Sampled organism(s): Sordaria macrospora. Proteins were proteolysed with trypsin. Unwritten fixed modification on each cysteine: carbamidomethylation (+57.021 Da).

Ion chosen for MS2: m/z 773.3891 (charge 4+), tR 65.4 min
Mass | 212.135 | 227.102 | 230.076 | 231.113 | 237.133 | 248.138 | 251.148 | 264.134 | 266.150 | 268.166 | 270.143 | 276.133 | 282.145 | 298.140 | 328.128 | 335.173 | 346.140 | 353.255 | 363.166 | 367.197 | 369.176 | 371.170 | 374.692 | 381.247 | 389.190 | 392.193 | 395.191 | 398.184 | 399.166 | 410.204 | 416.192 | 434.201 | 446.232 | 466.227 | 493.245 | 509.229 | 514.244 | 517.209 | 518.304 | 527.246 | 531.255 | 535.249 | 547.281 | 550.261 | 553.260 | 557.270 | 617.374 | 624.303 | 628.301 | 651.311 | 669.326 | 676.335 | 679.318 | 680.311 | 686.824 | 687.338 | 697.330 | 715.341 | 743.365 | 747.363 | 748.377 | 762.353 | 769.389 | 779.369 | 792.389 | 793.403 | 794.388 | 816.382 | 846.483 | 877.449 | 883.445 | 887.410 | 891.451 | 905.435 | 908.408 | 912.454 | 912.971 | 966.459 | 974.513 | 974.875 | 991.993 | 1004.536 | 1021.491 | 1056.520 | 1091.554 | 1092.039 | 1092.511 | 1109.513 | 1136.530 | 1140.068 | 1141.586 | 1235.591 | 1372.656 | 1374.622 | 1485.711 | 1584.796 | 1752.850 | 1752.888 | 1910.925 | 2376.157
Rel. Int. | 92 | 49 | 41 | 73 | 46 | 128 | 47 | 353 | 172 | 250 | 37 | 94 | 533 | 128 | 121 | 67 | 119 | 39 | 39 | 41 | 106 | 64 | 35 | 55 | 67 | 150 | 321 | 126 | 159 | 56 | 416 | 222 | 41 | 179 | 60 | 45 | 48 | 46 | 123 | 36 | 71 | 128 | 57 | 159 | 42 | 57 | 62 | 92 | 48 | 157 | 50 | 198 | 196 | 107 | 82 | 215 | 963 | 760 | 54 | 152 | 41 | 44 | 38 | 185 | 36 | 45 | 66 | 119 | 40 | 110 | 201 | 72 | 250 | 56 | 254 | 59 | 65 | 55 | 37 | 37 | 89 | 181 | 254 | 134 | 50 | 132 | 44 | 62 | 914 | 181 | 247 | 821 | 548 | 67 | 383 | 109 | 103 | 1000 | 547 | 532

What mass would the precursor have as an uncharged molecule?
The m/z less the proton mass (1.00728), all multiplied by 4, is 3089.527 Da.

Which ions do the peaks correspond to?
335.173 y3, 392.193 y4, 493.245 y5, 550.261 y6, 651.311 y7, 779.369 y8, 908.408 y9, 1021.491 y10, 1136.530 y11, 1235.591 y12, 1372.656 y13, 686.824 y13^2+, 1485.711 y14, 743.365 y14^2+, 1584.796 y15, 1752.888 y17, 912.454 y18^2+, 1910.925 y19, 1091.554 y22^2+, 1140.068 y23^2+, 2376.157 y24, 276.133 b2, 363.166 b3, 434.201 b4, 531.255 b5, 628.301 b6, 715.341 b7, 1109.513 b11, 1092.039 b22^2+, 762.353 y8-NH3, 346.140 b3-NH3, 416.192 b4-H2O, 697.330 b7-H2O, 794.388 b8-H2O, 1092.511 b11-NH3, 248.138 a2, 687.338 a7, 237.133 int HV, 251.148 int IH, 264.134 int PPS-H2O, 266.150 int APP, 268.166 int PAV, 282.145 int PPS, 298.140 int PAE, 369.176 int PAEA, 381.247 int PAVI, 395.191 int PPAE, 466.227 int PPAEA, 518.304 int PAVIH, 527.246 int PAEASA, 547.281 int PPSPPA, 553.260 int PPAEAS, 617.374 int PAVIHV

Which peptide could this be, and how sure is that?
QFSAPPSPPAEASAPAVIHVDIEQTGTGGMK, probability 99%

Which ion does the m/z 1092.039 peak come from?
The peak at m/z 1092.039 is b22^2+: the first 22 residues (QFSAPPSPPAEASAPAVIHVDI), charge 2+.

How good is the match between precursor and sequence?
Error in ppm: +4.7 (calculated m/z 773.3855).

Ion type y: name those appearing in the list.
y3, y4, y5, y6, y7, y8, y9, y10, y11, y12, y13, y14, y15, y17, y18, y19, y22, y23 and y24.

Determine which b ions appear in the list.
b2, b3, b4, b5, b6, b7, b11 and b22.